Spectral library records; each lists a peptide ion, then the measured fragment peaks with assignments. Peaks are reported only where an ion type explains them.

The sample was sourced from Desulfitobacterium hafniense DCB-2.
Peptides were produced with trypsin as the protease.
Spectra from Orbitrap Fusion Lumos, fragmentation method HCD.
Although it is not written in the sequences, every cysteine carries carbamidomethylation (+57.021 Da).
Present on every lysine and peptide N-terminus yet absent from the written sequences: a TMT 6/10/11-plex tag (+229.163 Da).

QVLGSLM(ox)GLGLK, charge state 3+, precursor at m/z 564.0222
143.119(7%) int LG-CO;
171.114(3%) int LG;
177.071(6%) int M(ox)G-CO;
205.066(10%) int M(ox)G;
230.172(30%) intact tag;
318.151(7%) int LM(ox)G;
330.236(4%) y4 2+;
358.232(18%) b1;
376.279(58%) y1;
429.307(3%) a2;
457.302(32%) b2;
489.364(21%) y2;
546.386(100%) y3;
570.386(24%) b3;
627.408(27%) b4;
659.472(7%) y4;
686.447(15%) a5;
696.430(34%) b5-H2O;
714.441(65%) b5;
716.493(33%) y5;
799.531(16%) a6;
809.515(12%) b6-H2O;
827.526(33%) b6;
910.566(5%) b7-CH4SO;
967.587(6%) b8-CH4SO;
974.562(7%) b7;
1031.584(11%) b8
P(correct): 0.99

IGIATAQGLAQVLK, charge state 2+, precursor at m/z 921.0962
200.105(8%) int AQ;
230.172(100%) intact tag;
299.174(5%) int QGL;
301.153(3%) int TAQ;
315.262(28%) a1;
343.257(25%) b1;
370.211(3%) int AQGL;
376.279(42%) y1;
400.280(54%) b2;
485.370(25%) a3;
489.364(30%) y2;
513.365(39%) b3;
556.406(5%) a4;
584.402(39%) b4;
588.434(22%) y3;
657.457(6%) a5;
667.440(5%) b5-H2O;
685.451(30%) b5;
698.481(4%) y4-H2O;
699.467(5%) y4-NH3;
716.493(17%) y4;
728.493(5%) a6;
738.477(8%) b6-H2O;
756.489(16%) b6;
787.531(22%) y5;
856.555(6%) a7;
884.547(28%) b7;
900.617(5%) y6;
941.569(31%) b8;
957.637(25%) y7;
1026.661(7%) a9;
1054.653(25%) b9;
1068.668(6%) y8-NH3;
1085.695(14%) y8;
1125.691(26%) b10;
1156.733(11%) y9;
1253.750(20%) b11;
1257.779(10%) y10;
1328.819(15%) y11;
1352.816(10%) b12;
1441.908(5%) y12;
1465.901(9%) b13;
1498.925(14%) y13
P(correct): 0.99

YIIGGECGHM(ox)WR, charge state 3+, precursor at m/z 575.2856
102.056(13%) imm. E;
110.072(62%) imm. H;
133.044(21%) imm. C(cam);
136.077(13%) imm. Y;
167.094(6%) int GH-CO;
175.120(23%) y1;
187.073(5%) int GE;
195.089(9%) int GH;
230.172(35%) intact tag;
244.095(5%) int GGE;
291.153(14%) y4-CH4SO 2+;
323.152(4%) y4 2+;
344.175(7%) y2-NH3;
355.122(5%) int CGH;
361.201(20%) y2;
365.242(18%) a1;
393.237(69%) b1;
399.681(9%) y6-CH4SO 2+;
431.680(5%) y6 2+;
444.239(36%) y3-CH4SO;
478.327(18%) a2;
506.322(100%) b2;
508.238(7%) y3;
553.951(4%) p-CH4SO 3+;
581.299(19%) y4-CH4SO;
591.412(5%) a3;
619.407(32%) b3;
638.321(36%) y5-CH4SO;
645.298(4%) y4;
676.429(26%) b4;
702.320(9%) y5;
705.456(5%) a5;
733.451(42%) b5;
798.353(27%) y6-CH4SO;
834.499(13%) a6;
862.495(23%) b6;
927.396(4%) y7-CH4SO;
984.418(6%) y8-CH4SO;
994.530(4%) a7;
1022.525(7%) b7;
1041.440(24%) y9-CH4SO;
1079.548(11%) b8;
1154.525(5%) y10-CH4SO;
1155.526(7%) y10-CH4SO iso1
P(correct): 0.99

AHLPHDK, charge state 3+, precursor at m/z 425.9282
110.072(29%) imm. H;
207.126(15%) int PH-CO;
219.639(6%) b2 2+;
223.157(3%) int HL-CO;
230.172(30%) intact tag;
235.121(18%) int PH;
251.153(2%) int HL;
253.095(7%) int HD;
273.215(12%) a1;
276.181(2%) b3 2+;
301.210(43%) b1;
314.688(42%) y3 2+;
350.149(3%) int PHD;
363.215(7%) y4 2+;
376.279(40%) y1;
410.275(30%) a2;
438.271(100%) b2;
473.297(1%) y2-H2O;
491.307(60%) y2;
523.360(12%) a3;
551.356(27%) b3;
628.367(23%) y3;
725.421(14%) y4
P(correct): 0.98